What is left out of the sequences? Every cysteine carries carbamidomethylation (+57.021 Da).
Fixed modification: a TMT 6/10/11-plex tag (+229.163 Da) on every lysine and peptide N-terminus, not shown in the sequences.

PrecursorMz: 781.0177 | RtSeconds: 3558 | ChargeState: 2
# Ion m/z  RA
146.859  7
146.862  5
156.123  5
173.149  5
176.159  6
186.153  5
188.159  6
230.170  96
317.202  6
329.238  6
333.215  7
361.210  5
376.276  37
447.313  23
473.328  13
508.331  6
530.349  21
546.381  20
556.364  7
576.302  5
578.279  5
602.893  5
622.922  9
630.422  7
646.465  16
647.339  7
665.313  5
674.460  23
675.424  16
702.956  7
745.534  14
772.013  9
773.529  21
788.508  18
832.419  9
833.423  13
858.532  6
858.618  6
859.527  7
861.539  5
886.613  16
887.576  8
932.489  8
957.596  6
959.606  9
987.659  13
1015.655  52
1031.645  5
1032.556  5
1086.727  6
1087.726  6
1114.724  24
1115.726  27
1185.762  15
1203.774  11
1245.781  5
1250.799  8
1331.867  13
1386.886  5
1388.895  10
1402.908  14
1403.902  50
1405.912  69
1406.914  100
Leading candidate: SKVLEVAK, secure, 99%
Precursor mass error: -0.7 ppm
Bonds covered: 7 of 7
Protein match: Protein disulfide-isomerase A4 (PDIA4, P13667)
Protein positions: 436-443
Precursor neutral mass: 1560.021 Da
Residues whose order the peaks leave open: none
Annotated peaks:
mz,ion
376.276,y1 +K
447.313,y2 +A
546.381,y3 +V
675.424,y4 +E
788.508,y5 +L
887.576,y6 +V
622.922,y7^2+ +K
317.202,b1 +S
674.460,b2 +K
773.529,b3 +V
886.613,b4 +L
1015.655,b5 +E
508.331,b5^2+
1114.724,b6 +V
1185.762,b7 +A
646.465,a2
745.534,a3
858.618,a4
987.659,a5
1086.727,a6
772.013,parent-H2O^2+
230.170,whole tag
1087.726,a6 13C
1115.726,b6 13C

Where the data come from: Species in the dataset: Homo sapiens and Bos taurus. Experimental condition: strain: MM.1S; material: cells. The protease here was trypsin. Data were collected with HCD fragmentation on Orbitrap Fusion Lumos.